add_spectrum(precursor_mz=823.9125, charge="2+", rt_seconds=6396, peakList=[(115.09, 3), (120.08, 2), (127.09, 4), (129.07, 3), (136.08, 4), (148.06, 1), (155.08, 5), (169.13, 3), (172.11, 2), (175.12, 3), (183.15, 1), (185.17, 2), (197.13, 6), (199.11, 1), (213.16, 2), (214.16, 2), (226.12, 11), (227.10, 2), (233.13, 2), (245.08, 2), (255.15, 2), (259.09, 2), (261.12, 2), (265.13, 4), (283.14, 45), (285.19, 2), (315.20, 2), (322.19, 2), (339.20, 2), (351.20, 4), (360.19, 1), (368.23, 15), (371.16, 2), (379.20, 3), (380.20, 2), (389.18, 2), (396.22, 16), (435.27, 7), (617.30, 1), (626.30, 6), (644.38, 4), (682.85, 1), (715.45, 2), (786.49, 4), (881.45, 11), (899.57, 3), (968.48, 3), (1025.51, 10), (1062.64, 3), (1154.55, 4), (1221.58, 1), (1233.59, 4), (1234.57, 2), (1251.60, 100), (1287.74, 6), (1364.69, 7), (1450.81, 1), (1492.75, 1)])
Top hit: GPQLPEGSPFSDLFR, probability 99%
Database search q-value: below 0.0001; Organism: Paracoccus denitrificans
Identified fragments: 175.12 -> y1, 322.19 -> y2, 435.27 -> y3, 881.45 -> y7, 968.48 -> y8, 1025.51 -> y9, 1154.55 -> y10, 1251.60 -> y11, 626.30 -> y11(2+), 1364.69 -> y12, 682.85 -> y12(2+), 1492.75 -> y13, 155.08 -> b2, 283.14 -> b3, 396.22 -> b4, 1233.59 -> y11-18, 1234.57 -> y11-17, 617.30 -> y11-18(2+), 265.13 -> b3-18, 379.20 -> b4-17, 127.09 -> a2, 255.15 -> a3, 368.23 -> a4, 199.11 -> internal PE-28, 226.12 -> internal PQ, 227.10 -> internal PE, 339.20 -> internal PQL, 371.16 -> internal PEGS, 389.18 -> internal GSPF, 120.08 -> Imm-F

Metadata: Sample source (organism): Paracoccus denitrificans PD1222. Sample conditions: strain: PD1222; material: cells; time: mid-exponential phase; extract: SDS lysate, tryptic peptides (SP3). The peptides result from digestion with trypsin. The mass spectrometer was Q Exactive.